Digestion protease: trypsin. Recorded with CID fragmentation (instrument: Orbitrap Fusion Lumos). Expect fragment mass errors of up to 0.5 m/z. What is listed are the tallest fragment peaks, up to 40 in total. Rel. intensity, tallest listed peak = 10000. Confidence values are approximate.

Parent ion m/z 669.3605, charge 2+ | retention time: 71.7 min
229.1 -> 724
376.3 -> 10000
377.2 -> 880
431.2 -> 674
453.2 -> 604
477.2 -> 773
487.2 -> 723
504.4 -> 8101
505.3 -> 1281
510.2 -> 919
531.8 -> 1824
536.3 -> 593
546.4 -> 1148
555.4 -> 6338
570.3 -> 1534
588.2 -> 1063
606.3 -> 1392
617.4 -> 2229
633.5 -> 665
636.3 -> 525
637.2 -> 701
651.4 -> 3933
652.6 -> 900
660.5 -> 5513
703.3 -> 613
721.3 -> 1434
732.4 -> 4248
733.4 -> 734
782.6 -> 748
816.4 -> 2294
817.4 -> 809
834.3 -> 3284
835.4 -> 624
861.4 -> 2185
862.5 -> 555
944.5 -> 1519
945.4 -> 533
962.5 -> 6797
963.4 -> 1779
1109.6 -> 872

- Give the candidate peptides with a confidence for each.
  VEFTEDLQK[TMT6plex]
Match confidence: secure, 99%

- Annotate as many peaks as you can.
  376.3 → y1 +K[TMT6plex]
504.4 → y2 +Q
617.4 → y3 +L
732.4 → y4 +D
861.4 → y5 +E
431.2 → y5 2+
962.5 → y6 +T
1109.6 → y7 +F
555.4 → y7 2+
229.1 → b2 +VE
477.2 → b4 +FT
606.3 → b5 +E
721.3 → b6 +D
834.3 → b7 +L
487.2 → y2-NH3
546.4 → y7-H2O 2+
588.2 → b5-H2O
703.3 → b6-H2O
816.4 → b7-H2O
944.5 → b8-H2O
660.5 → precursor-H2O 2+
377.2 → y1 isotope
505.3 → y2 isotope
733.4 → y4 isotope
817.4 → b7-H2O isotope
835.4 → b7 isotope
862.5 → y5 isotope
963.4 → y6 isotope